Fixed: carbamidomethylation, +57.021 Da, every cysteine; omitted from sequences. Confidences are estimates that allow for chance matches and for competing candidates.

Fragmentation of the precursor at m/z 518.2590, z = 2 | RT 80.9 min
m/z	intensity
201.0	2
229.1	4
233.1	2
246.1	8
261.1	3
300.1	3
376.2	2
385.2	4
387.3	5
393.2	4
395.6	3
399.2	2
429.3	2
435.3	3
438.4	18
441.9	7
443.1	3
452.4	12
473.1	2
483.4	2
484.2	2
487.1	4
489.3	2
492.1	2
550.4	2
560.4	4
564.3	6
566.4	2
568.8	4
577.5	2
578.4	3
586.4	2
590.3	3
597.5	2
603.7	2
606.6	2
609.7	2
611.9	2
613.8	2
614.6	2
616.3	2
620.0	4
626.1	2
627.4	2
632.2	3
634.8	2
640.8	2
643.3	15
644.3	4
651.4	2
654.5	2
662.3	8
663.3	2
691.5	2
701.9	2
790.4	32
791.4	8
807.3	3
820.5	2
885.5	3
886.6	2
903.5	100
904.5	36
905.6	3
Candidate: DLREEFIN
Certainty: 98%
PTMs: none; Formula: C45H70N12O16; Explained intensity: 58%; Bond coverage: 5 of 7; From protein: Argininosuccinate synthase (arg12, O94354); Location: 64-71; Organism: Schizosaccharomyces pombe; Precursor neutral mass: 1034.503 Da; Residues whose order the peaks leave open: D1-L2
Explained peaks: b7 at 903.5, b7 isotope at 904.5, b6 at 790.4, b5 at 643.3, b6 isotope at 791.4, y2 at 246.1, y3 at 393.2, b3 at 385.2, b5 isotope at 644.3, y6 at 807.3, b7-H2O at 885.5, a2 at 201.0, y3-NH3 at 376.2, b7-H2O isotope at 886.6

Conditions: Organism: Schizosaccharomyces pombe OY26. The sample: strain: oy26; material: whole cell lysate; extract: in-gel digest with AspN. Enzyme: Asp-N. The measurements used LTQ Orbitrap Elite as the mass spectrometer and CID for fragmentation. Fragment tolerance: 0.5 m/z.